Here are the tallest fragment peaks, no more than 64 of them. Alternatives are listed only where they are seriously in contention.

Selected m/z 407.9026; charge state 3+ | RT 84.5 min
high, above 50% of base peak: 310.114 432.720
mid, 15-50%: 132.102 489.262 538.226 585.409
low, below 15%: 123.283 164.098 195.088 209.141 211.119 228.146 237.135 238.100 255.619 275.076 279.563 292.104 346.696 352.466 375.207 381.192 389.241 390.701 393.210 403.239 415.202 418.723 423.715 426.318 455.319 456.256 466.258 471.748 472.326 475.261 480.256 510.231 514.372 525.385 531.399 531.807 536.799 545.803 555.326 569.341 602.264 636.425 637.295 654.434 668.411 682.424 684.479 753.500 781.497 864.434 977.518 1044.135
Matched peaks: 132.102 = y1, 514.372 = y4, 585.409 = y5, 684.479 = y6, 310.114 = b3, 538.226 = b5, 637.295 = b6, 864.434 = b8, 432.720 = b8(2+), 977.518 = b9, 489.262 = b9(2+), 545.803 = b10(2+), 292.104 = b3-18, 423.715 = b8-18(2+), 480.256 = b9-18(2+), 536.799 = b10-18(2+), 510.231 = a5, 195.088 = int GH, 209.141 = int HV-28, 228.146 = int AR, 237.135 = int HV, 456.256 = int EVAR
First choice: DGHVEVARLLL (0.99)
Mods: none; Molecular formula: C54H92N16O16; Theoretical neutral mass: 1220.6877 Da; Mass error: -1.4 ppm; Intensity explained: 70%; Bonds covered: 7 of 10; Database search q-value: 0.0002; Protein: Ankyrin repeat domain-containing protein 17 isoform X1 (LOC113496677, A0A7E5VUF2); Protein positions: 406-416; Stretches of unproven order: D1-H3, V4-E5

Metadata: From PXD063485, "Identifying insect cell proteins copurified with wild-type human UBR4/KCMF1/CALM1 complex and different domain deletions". Species sampled: Trichoplusia ni. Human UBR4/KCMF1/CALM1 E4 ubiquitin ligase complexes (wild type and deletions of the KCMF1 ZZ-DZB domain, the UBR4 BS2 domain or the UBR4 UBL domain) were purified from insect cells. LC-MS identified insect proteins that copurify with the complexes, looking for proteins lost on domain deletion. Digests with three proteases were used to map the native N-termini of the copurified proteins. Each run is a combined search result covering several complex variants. Conditions of this sample: strain: High Five cells; material: purified recombinant human UBR4/KCMF1/CALM1 complex with copurified insect proteins; extract: HisTrap affinity and size-exclusion purification. Protease for the digest: Asp-N. Acquisition details: instrument Orbitrap Exploris 480, fragmentation HCD.